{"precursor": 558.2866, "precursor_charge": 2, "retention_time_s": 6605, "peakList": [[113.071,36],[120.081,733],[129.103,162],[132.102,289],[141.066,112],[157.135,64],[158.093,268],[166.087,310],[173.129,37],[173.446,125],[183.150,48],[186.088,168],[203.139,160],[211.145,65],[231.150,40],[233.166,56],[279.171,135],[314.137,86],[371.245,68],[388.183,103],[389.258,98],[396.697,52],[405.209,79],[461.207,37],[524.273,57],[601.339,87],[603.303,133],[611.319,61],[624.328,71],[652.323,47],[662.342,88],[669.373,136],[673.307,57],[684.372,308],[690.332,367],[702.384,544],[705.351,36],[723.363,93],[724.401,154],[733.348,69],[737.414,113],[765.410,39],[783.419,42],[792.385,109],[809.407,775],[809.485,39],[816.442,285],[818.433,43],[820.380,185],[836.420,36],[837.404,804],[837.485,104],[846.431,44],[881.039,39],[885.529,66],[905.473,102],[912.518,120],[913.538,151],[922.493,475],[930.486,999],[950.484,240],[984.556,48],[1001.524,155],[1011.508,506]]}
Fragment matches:
166.09  y1 +F
279.17  y2 +I
669.37  y5 +RSF
816.44  y6 +F
930.49  y7 +N
1001.52  y8 +A
186.09  b2 +NA
603.30  b5 +NFR
690.33  b6 +S
837.40  b7 +F
950.48  b8 +I
673.31  b6-NH3
820.38  b7-NH3
158.09  a2
662.34  a6
809.41  a7
922.49  a8
120.08  immonium F
Peptide candidates:
1. NANFRSFIF (confidence 0.99)
Mods: none
Theoretical neutral mass: 1114.5560 Da
Precursor error: +2.4 ppm
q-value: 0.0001
Measured neutral mass: 1114.559 Da
Residues the ladder does not order: none
Likely also present: KLFPDTPLAL (2+), giving y1 132.10, y2 203.14, b3 389.26, b5 601.34, b6 702.38, b8 912.52

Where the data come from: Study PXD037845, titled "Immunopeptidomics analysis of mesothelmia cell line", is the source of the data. The biological source of the sample is Homo sapiens. A protease was not used on the sample before the peptides were measured. For these measurements the instrument was Orbitrap Fusion.